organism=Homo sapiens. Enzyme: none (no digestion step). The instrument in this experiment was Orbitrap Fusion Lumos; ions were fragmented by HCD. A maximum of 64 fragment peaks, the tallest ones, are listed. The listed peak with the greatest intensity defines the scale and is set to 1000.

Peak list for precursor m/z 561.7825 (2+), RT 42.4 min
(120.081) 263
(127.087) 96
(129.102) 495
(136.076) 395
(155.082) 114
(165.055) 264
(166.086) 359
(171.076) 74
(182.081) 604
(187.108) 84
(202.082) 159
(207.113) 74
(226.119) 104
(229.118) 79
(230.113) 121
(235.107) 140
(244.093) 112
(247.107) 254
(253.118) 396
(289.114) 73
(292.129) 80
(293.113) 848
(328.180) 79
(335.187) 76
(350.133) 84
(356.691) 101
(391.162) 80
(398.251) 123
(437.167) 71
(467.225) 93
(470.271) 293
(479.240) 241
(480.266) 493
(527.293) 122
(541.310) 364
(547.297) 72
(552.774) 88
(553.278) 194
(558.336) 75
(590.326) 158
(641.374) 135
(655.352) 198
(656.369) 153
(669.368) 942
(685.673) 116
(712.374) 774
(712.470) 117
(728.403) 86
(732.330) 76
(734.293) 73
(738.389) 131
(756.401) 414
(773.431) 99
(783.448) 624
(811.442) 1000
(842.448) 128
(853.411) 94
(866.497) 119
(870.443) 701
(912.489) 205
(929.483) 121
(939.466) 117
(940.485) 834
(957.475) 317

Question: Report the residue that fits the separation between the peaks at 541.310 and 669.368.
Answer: Gap 128.058: glutamine (Q), residue mass 128.059.

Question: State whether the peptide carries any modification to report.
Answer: No, nothing to report.

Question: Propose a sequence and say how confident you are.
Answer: RLAEAQSNSF - very strong

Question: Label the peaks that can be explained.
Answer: {"F immonium": 120.081, "y(1)": 166.086, "y(2)-H2O": 235.107, "y(2)": 253.118, "SNS internal": 289.114, "b(6)++": 335.187, "y(3)-NH3": 350.133, "y(4)-NH3": 437.167, "b(4)": 470.271, "b(9)++": 479.240, "b(5)": 541.310, "precursor-H2O++": 552.774, "a(6)": 641.374, "b(6)": 669.368, "a(7)": 728.403, "b(7)-H2O": 738.389, "b(7)": 756.401, "a(8)": 842.448, "b(8)-NH3": 853.411, "b(8)": 870.443, "a(9)": 929.483, "b(9)-H2O": 939.466, "b(9)": 957.475}
Apparently also in the isolation window: RIQEQGVEY, charge 2, m/z 561.28; its peaks: y(1) 182.081, b(3) 398.251, b(4) 527.293, b(5) 655.352, b(6) 712.374, b(7) 811.442, b(8) 940.485